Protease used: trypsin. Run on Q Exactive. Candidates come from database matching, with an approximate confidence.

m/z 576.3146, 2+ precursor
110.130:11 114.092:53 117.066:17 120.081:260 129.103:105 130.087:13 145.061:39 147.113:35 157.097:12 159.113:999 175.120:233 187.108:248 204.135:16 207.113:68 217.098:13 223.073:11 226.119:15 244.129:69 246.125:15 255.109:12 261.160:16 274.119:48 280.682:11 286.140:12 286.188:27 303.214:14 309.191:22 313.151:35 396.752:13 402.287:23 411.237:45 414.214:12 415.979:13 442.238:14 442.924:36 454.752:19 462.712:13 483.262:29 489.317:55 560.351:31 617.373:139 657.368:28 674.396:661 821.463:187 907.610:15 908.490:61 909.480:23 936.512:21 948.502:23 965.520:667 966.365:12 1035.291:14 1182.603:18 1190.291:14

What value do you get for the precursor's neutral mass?
Computed: 1150.615 Da. Method: (m/z − 1.00728) × 2.

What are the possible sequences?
{"SVGSFGGASVKR": "99%"}

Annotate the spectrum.
117.066 int. GS-CO, 120.081 F immonium, 129.103 int. VG-CO, 145.061 int. GS, 157.097 int. VG, 159.113 a2, 175.120 y1, 187.108 b2, 226.119 b3-H2O, 244.129 b3, 286.188 y2-NH3, 303.214 y2, 309.191 y6++, 313.151 b4-H2O, 402.287 y3, 411.237 y8++, 454.752 y9++, 483.262 y10++, 489.317 y4, 560.351 y5, 617.373 y6, 657.368 y7-NH3, 674.396 y7, 821.463 y8, 908.490 y9, 948.502 y10-NH3, 965.520 y10

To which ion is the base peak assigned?
The ion observed at m/z 159.113 is a2. It represents the first 2 residues (SV), charge 1+, minus CO.

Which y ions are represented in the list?
y1, y2, y3, y4, y5, y6, y7, y8, y9 and y10.

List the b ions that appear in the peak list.
b2 and b3.

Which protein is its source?
Urocanate reductase (FUT82_06015, A0AAE6ISU1, Treponema phagedenis), residues 278 to 289; the same sequence is also encoded elsewhere (other genes: 1).